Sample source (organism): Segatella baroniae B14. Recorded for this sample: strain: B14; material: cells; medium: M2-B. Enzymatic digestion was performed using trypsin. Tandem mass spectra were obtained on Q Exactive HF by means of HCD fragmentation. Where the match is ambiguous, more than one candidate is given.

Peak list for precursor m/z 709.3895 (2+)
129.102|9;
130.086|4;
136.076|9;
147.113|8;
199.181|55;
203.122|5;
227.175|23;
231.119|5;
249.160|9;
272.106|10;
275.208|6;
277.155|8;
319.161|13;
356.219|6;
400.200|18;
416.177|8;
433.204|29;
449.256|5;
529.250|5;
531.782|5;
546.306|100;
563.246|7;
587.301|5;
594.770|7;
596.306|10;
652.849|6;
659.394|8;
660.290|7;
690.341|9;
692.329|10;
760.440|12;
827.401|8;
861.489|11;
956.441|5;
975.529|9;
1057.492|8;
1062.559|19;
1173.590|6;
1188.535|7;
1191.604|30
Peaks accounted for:
y1-H2O 129.10
y1-NH3 130.09
y1 147.11
a2 199.18
b2 227.18
int PC[Propionamide] 272.11
y2 275.21
b3 356.22
int PC[Propionamide]K 400.20
y3 449.26
y9++ 531.78
y4 546.31
y10-H2O++ 587.30
y10++ 596.31
y11++ 652.85
y5 659.39
y6 760.44
y7 861.49
y8 975.53
y9 1062.56
y10-H2O 1173.59
y10 1191.60
Likeliest peptide: LIESNTTIPC[Propionamide]KK (0.90)
Mods: propionamide on C10
Chemical formula: C61H108N16O20S
Monoisotopic mass: 1416.7647 Da
Mass error: -0.1 ppm
Backbone bonds with an ion: 11 of 11
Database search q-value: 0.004
Protein: Chaperone protein DnaK (dnaK, D8DYF6)
Precursor neutral mass: 1416.764 Da
Order not fixed by the main ion series: none